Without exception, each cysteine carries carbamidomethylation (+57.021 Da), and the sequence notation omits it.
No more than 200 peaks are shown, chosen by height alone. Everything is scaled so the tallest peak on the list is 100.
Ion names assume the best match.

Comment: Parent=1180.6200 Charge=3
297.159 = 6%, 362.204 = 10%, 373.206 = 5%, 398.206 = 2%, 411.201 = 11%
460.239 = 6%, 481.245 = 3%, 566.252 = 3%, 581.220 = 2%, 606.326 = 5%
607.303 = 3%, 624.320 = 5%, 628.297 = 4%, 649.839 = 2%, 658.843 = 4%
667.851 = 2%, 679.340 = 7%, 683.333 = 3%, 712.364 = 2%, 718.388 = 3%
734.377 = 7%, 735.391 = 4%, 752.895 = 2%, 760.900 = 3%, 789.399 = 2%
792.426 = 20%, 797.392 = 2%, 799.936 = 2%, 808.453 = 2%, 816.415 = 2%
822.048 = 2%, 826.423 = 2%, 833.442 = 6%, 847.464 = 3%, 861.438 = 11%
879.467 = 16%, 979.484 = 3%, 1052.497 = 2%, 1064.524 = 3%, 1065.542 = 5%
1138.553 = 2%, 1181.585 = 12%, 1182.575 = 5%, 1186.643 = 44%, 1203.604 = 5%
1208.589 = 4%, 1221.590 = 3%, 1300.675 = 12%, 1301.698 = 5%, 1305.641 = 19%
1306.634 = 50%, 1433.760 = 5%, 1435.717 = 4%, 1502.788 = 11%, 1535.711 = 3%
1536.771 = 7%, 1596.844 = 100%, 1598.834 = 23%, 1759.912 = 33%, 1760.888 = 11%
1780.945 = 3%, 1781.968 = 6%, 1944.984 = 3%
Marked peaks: 362.204: y3+ +SQK, 606.326: y5+ +ML, 734.377: y6+ +Q, 847.464: y7+ +L, 1186.643: y10+ +PEL, 1300.675: y11+ +N, 1596.844: y14+ +PAQ, 1759.912: y15+ +Y, 566.252: b5+, 679.340: b6+ +L, 792.426: b7+ +L, 879.467: b8+ +S, 1221.590: b12+, 667.851: b13++ +L, 1433.760: b14+ +V, 760.900: b15++ +S, 1780.945: b17+ +FI, 861.438: b8-H2O+, 1203.604: b12-H2O+, 658.843: b13-H2O++, 1502.788: b15-H2O+, 411.201: internal PAQN, 712.364: internal PELLQM
Candidate: VHEAELLSPGSTLVSFIYPAQNPELLQMLSQK
Match confidence: confident
Mods: none
Monoisotopic mass: 3538.8382 Da
Precursor mass error: +0.0 ppm
Source protein: NAD(P) transhydrogenase, mitochondrial isoform X1 (nnt2, A0AC58HW59)
Observed mass: 3538.838 Da

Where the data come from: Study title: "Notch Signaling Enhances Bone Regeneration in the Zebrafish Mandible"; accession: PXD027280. Organism of origin: Danio rerio. Recorded for this sample: material: regenerating mandible tissue. For digestion, trypsin was used. Spectra from Q Exactive HF. Multiply charged fragments may be listed at their singly charged m/z, since the data were charge-deconvoluted.